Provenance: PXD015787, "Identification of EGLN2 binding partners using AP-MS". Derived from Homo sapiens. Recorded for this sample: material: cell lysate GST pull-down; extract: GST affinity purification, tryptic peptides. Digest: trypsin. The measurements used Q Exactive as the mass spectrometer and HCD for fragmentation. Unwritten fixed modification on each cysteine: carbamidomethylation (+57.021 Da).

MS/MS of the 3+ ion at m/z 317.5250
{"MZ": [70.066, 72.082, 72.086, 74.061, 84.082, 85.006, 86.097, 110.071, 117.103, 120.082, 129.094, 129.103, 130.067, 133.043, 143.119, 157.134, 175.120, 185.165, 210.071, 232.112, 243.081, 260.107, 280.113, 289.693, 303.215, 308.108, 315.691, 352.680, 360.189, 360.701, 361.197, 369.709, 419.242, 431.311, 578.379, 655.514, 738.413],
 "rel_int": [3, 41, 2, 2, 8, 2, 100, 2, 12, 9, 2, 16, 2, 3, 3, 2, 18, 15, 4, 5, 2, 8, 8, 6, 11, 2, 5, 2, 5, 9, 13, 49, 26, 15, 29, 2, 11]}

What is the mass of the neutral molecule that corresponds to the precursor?
Mass (neutral) 949.553 Da, computed as (m/z − 1.00728) × 3.

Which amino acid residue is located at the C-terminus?
R, that is, arginine.

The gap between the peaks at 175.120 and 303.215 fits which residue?
Difference 128.095, in line with lysine (K) (residue mass 128.095).

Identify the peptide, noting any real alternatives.
1. LVCFKKR (confidence 99%)

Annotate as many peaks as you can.
* 175.120 = y(1)
* 303.215 = y(2)
* 431.311 = y(3)
* 578.379 = y(4)
* 289.693 = y(4)++
* 738.413 = y(5)
* 369.709 = y(5)++
* 419.242 = y(6)++
* 361.197 = y(5)-NH3++
* 185.165 = a(2)
* 232.112 = internal VC-CO
* 260.107 = internal VC
* 280.113 = internal CF-CO
* 308.108 = internal CF
* 72.082 = imm(V)
* 84.082 = imm(K-NH3)
* 86.097 = imm(L/I)
* 120.082 = imm(F)
* 133.043 = imm(C(cam))

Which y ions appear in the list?
y1, y2, y3, y4, y5 and y6.

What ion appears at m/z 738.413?
The signal at m/z 738.413 corresponds to y(5), namely the last 5 residues (CFKKR), charge 1+.

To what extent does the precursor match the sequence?
theoretical_mz=317.5250; error=0.0 ppm.

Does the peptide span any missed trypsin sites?
2, C-terminal to K5 and K6.